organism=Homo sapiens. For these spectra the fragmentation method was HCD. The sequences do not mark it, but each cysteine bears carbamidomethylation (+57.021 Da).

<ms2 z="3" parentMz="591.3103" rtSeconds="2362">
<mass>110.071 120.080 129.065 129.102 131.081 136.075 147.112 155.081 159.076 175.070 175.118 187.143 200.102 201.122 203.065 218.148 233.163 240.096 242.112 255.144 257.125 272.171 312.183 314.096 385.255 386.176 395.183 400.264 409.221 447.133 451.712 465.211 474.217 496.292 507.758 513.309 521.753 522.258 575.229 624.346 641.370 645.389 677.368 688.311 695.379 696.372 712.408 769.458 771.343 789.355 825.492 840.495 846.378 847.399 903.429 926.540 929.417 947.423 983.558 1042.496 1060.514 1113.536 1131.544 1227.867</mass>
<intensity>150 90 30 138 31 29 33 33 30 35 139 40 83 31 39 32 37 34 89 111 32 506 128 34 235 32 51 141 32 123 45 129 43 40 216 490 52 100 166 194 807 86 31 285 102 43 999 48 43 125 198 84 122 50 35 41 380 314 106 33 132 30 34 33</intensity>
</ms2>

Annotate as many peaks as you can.
175.118 y1; 272.171 y2; 385.255 y3; 513.309 y4; 641.370 y5; 712.408 y6; 825.492 y7; 926.540 y8; 983.558 y9; 575.229 b5; 688.311 b6; 789.355 b7; 395.183 b7^2+; 846.378 b8; 947.423 b9; 474.217 b9^2+; 1060.514 b10; 1131.544 b11; 255.144 y2-NH3; 496.292 y4-NH3; 624.346 y5-NH3; 695.379 y6-NH3; 771.343 b7-H2O; 386.176 b7-H2O^2+; 929.417 b9-H2O; 465.211 b9-H2O^2+; 1042.496 b10-H2O; 521.753 b10-H2O^2+; 1113.536 b11-H2O; 131.081 internal TG-CO; 159.076 internal TG; 175.070 internal DS-CO; 200.102 internal AQ; 203.065 internal DS; 257.125 internal QQ; 447.133 internal DSED

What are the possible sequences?
KDSEDITGTLAQQLPR, probability 99%

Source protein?
Ankyrin repeat domain-containing protein 16 (ANKRD16, Q6P6B7), residues 332 to 347.

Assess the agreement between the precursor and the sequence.
The expected m/z is 591.3110, making the error -1.2 ppm.